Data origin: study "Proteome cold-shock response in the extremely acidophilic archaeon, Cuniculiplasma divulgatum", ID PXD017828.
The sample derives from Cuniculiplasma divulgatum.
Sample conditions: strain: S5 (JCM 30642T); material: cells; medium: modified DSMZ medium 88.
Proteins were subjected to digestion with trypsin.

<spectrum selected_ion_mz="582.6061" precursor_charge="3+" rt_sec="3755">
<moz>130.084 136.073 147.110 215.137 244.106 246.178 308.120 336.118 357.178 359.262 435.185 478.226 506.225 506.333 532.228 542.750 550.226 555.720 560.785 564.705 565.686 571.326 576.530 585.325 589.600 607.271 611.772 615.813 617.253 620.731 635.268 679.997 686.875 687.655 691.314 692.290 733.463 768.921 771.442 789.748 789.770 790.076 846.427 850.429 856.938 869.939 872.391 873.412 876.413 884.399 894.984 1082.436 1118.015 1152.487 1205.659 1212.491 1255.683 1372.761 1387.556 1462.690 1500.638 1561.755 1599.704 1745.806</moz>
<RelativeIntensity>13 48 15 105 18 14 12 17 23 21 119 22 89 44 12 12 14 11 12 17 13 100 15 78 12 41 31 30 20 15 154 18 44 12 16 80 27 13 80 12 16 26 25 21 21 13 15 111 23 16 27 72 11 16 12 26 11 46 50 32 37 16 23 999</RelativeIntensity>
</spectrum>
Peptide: DGYVAEGPGENIFIVK and a calcium ion in place of two protons (+37.947 Da), position not fixed by the fragments (prob. 90%)
Source protein: Branched-chain-amino-acid aminotransferase (ilvE, A0A1R4A9J4); Taxon: Cuniculiplasma divulgatum; Precursor neutral mass: 1744.796 Da
Labelled peaks:
- y1-17, 130.08
- y1, 147.11
- y2, 246.18
- a3, 308.12
- b3, 336.12
- internal VAEG, 357.18
- y3, 359.26
- b4, 435.19
- b5, 506.23
- y4, 506.33
- a6, 607.27
- b6-18, 617.25
- b6, 635.27
- b7, 692.29
- y6, 733.46
- parent(2+), 873.41
- b13, 1387.56
- b14, 1500.64
- b15, 1599.70
- parent, 1745.81